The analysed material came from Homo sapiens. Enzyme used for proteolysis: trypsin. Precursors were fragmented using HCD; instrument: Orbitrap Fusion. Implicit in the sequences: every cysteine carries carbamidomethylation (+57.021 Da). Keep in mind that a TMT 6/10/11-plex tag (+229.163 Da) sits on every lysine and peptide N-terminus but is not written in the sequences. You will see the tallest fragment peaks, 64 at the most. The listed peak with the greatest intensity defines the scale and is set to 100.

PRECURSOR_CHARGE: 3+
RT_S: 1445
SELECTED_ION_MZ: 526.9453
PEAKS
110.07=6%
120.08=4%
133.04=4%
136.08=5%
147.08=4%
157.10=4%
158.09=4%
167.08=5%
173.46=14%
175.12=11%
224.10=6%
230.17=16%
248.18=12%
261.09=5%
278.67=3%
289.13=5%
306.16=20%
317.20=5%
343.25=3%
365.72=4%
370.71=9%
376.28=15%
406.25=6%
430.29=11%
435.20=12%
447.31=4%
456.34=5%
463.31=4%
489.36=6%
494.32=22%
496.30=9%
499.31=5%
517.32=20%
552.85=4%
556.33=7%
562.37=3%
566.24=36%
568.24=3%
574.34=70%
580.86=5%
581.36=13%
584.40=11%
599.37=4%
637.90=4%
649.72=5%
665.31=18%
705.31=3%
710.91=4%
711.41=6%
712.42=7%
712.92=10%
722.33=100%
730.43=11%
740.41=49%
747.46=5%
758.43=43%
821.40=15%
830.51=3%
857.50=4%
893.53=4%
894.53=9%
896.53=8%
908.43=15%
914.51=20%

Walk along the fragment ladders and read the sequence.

The precursor at m/z 526.9453 with charge 3+ has a neutral mass of 1577.814 Da.

In the y series, reading runs from the C-terminus and begins at water plus a proton (19.018):
y1 175.12: +156.10 = R
y2 306.16: +131.04 = M
y3 435.20: +129.04 = E
y4 566.24: +131.04 = M
y5 665.31: +99.07 = V
y6 722.33: +57.02 = G
y7 821.40: +99.07 = V
y8 908.43: +87.03 = S
Subtracting the last y ion from MH+: 670.39 = a gap that this step does not resolve

The b series is read from the N-terminus and starts from a proton (1.007):
b1 317.20: +316.19 = S with the terminal +229.16
b2 430.29: +113.09 = L/I
b3 517.32: +87.03 = S
b4 574.34: +57.02 = G
b6 758.43: +184.09 = a gap, perhaps P + S
b7 857.50: +99.07 = V
b8 914.51: +57.01 = G

Given the precursor mass, the b ion at 574.34 and the y ion at 908.43 break bonds that are 97.06 apart: P

The matching peptide is SISGPSVGVMEMR; 1577.811 Da is its calculated mass. These steps cannot tell L from I.

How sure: 0.99
Fragment assignments:
157.10  int(VG)
158.09  y1-NH3
175.12  y1
230.17  whole tag
261.09  int(ME)
289.13  y2-NH3
306.16  y2
317.20  b1
430.29  b2
435.20  y3
499.31  b3-H2O
517.32  b3
556.33  b4-H2O
566.24  y4
574.34  b4
665.31  y5
705.31  y6-NH3
722.33  y6
730.43  a6
740.41  b6-H2O
758.43  b6
821.40  y7
857.50  b7
908.43  y8
914.51  b8